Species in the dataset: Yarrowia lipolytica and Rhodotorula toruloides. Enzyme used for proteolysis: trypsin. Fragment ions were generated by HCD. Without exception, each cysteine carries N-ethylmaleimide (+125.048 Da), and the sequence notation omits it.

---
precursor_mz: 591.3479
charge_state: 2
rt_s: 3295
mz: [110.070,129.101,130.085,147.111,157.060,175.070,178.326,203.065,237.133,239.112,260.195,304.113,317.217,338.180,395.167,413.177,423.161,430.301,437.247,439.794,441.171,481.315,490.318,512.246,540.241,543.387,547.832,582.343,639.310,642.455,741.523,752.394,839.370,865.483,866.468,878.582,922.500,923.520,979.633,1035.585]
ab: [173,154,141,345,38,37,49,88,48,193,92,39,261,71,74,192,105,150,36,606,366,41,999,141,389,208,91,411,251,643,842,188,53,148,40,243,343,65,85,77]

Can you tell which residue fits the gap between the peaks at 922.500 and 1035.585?
The distance between the peaks is 113.085, which fits the residue mass of leucine or isoleucine (L/I), 113.084.

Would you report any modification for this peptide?
No, none to report.

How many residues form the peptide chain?
11 amino acid residues.

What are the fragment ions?
mz,ion
147.11,y1
260.20,y2
317.22,y3
430.30,y4
543.39,y5
642.46,y6
741.52,y7
878.58,y8
439.79,y8^2
979.63,y9
490.32,y9^2
547.83,y10^2
203.07,b2
304.11,b3
441.17,b4
540.24,b5
639.31,b6
752.39,b7
865.48,b8
922.50,b9
1035.59,b10
129.10,y1-H2O
130.09,y1-NH3
481.32,y9-H2O^2
423.16,b4-H2O
175.07,a2
413.18,a4
512.25,a5
582.34,p-H2O^2
237.13,int(HV)
239.11,int(TH)
338.18,int(THV)
437.25,int(THVV)
110.07,Imm-H

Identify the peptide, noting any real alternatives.
1. SDTHVVLLGLK [very high]

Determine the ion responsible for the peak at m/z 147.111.
That peak, m/z 147.111, is y1: the last residue (K), charge 1+.

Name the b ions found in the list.
b2, b3, b4, b5, b6, b7, b8, b9 and b10.